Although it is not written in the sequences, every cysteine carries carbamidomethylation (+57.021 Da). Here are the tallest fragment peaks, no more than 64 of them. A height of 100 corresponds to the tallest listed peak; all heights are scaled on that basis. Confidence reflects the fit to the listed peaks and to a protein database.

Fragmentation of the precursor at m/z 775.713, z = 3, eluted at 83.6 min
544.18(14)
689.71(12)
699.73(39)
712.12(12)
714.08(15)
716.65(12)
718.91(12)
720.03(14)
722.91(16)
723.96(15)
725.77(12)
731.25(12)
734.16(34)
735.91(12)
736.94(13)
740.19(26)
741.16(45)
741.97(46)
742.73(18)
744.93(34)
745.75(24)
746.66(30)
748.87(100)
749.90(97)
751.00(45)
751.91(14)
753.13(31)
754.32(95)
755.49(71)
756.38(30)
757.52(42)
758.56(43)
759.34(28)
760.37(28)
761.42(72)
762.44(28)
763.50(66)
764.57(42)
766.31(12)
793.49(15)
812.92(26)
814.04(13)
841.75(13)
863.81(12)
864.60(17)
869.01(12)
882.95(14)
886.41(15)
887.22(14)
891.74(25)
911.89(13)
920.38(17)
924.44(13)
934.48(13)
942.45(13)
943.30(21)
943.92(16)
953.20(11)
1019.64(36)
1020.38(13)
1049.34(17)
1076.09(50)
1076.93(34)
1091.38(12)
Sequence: unassigned

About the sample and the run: Sample conditions: material: liver. Enzyme used for proteolysis: trypsin. Frag. method: CID. Fragment masses are of low resolution, good to about 0.5 m/z.